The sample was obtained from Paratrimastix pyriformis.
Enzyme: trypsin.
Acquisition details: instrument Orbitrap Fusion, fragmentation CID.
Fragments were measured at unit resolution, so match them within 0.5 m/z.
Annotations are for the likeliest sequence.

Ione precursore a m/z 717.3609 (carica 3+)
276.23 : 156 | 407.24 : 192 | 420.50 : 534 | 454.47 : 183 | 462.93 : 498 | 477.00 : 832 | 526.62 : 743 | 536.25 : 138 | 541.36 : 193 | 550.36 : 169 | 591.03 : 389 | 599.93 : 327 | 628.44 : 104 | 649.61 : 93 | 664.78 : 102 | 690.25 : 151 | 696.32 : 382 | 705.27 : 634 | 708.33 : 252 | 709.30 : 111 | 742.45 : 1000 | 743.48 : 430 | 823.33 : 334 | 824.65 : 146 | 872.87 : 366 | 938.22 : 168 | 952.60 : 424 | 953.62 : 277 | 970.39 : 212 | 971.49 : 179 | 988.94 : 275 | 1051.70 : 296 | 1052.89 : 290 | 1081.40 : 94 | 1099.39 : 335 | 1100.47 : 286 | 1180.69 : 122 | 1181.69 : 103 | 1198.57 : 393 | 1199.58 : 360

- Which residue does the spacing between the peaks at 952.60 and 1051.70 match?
  For a gap of 99.10, the match is valine (V), with residue mass 99.07.

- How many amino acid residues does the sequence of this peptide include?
  A total of 17 residues.

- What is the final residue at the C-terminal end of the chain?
  That is arginine (R).

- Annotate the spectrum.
  276.23 y2+ +TR, 407.24 y3+ +M, 536.25 y4+ +E, 708.33 y6+ +GD, 823.33 y7+ +D, 970.39 y8+ +M[Oxidation], 1099.39 y9+ +E, 550.36 y9++, 1198.57 y10+ +V, 599.93 y10++, 705.27 y12++ +PI, 541.36 b3+ +[TMT6plex]-IVV, 628.44 b4+ +S, 742.45 b5+ +N, 952.60 b7+ +PI, 1051.70 b8+ +V, 526.62 b8++, 1180.69 b9+ +E, 591.03 b9++, 664.78 b10++ +M[Oxidation], 872.87 b14++, 938.22 b15++ +M, 988.94 b16++ +T, 690.25 y6-H2O+, 1081.40 y9-H2O+, 709.30 y6+ iso1, 743.48 b5+ iso1, 953.62 b7+ iso1, 1100.47 y9+ iso1, 1181.69 b9+ iso1, 1199.58 y10+ iso1

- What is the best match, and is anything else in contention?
  #1 [TMT6plex]-IVVSNPIVEM[Oxidation]DGDEMTR [very high]

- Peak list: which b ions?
  b3, b4, b5, b7, b8, b9, b10, b14, b15 and b16.